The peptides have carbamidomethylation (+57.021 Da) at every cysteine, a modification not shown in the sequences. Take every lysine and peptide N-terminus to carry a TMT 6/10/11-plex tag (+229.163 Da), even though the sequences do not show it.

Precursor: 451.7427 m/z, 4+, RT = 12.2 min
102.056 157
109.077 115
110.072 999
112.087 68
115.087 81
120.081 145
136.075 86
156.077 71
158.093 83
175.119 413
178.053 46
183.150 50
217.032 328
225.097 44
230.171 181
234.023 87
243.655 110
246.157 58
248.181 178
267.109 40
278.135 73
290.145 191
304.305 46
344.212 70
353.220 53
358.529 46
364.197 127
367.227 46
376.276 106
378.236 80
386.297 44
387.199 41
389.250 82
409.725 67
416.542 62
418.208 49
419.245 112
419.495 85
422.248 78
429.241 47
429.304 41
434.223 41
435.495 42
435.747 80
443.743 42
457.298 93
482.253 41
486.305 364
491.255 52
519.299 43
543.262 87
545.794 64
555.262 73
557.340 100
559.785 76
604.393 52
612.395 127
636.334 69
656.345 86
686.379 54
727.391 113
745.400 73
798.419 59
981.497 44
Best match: NLHSHYHEAPLTR [99%]
PTMs: only the fixed ones | Calculated mass: 1802.9379 Da | Precursor mass error: +2.1 ppm | Matched intensity: 49% | Bonds covered: 9 of 12 | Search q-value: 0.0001 | Source protein: Dolichyl-phosphate-mannose--protein mannosyltransferase (Pomt2, A0A9K3Y6U6) | Species: Rattus norvegicus | Neutral mass: 1802.942 Da
Assigned peaks: E immonium at 102.056; H immonium at 110.072; R-NH3 immonium at 112.087; Y immonium at 136.075; y1-NH3 at 158.093; y1 at 175.119; int. HS at 225.097; intact tag at 230.171; y4^2 at 243.655; int. HE at 267.109; b1 at 344.212; y3 at 389.250; b5^2 at 409.725; b8^3 at 416.542; a2 at 429.304; b2 at 457.298; b6-H2O^2 at 482.253; y4 at 486.305; b6^2 at 491.255; y5 at 557.340; b7^2 at 559.785; y6 at 686.379; b6 at 981.497

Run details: Taxon: Rattus norvegicus. Sample details: material: adenohypophysis; multiplexed conditions: negative control and GnRH (gonadorelin) treated. The protein sample was treated with trypsin for digestion. Spectra from Q Exactive HF, fragmentation method HCD.